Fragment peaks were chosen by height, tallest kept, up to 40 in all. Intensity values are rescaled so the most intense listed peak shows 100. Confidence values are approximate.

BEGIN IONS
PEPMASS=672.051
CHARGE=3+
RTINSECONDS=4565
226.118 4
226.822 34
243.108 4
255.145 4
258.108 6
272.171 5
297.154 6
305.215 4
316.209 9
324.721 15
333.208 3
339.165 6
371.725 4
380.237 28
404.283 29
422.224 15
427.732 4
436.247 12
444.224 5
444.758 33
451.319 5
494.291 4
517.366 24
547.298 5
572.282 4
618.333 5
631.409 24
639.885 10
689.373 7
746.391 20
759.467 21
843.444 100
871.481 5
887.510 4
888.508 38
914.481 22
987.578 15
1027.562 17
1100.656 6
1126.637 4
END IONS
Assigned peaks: 226.118 [int QP], 243.108 [int NQ], 255.145 [y2-NH3], 258.108 [int QE], 272.171 [y2], 297.154 [int APGA], 305.215 [intact tag], 404.283 [b1], 422.224 [y8²⁺], 444.224 [int AFQP], 517.366 [b2], 547.298 [y4], 572.282 [int PGAAFQ], 618.333 [y5], 631.409 [b3], 689.373 [y6], 746.391 [y7], 759.467 [b4], 843.444 [y8], 871.481 [b5-NH3], 888.508 [b5], 914.481 [y9], 987.578 [b6], 1027.562 [y10], 1100.656 [b7], 1126.637 [y11]
Ranked matches:
- (tmtpro)-VLNQEVLAPGAAFQPR [almost certain]
Modified residues: a TMTpro tag on the N-terminus | Chemical formula: C85[13C]7H149N23[15N]2O25 | Calculated monoisotopic mass: 2013.1332 Da | Bonds covered: 13 of 15 | Measured neutral mass: 2013.131 Da

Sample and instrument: enzyme=trypsin. Instrument used: Orbitrap Fusion Lumos.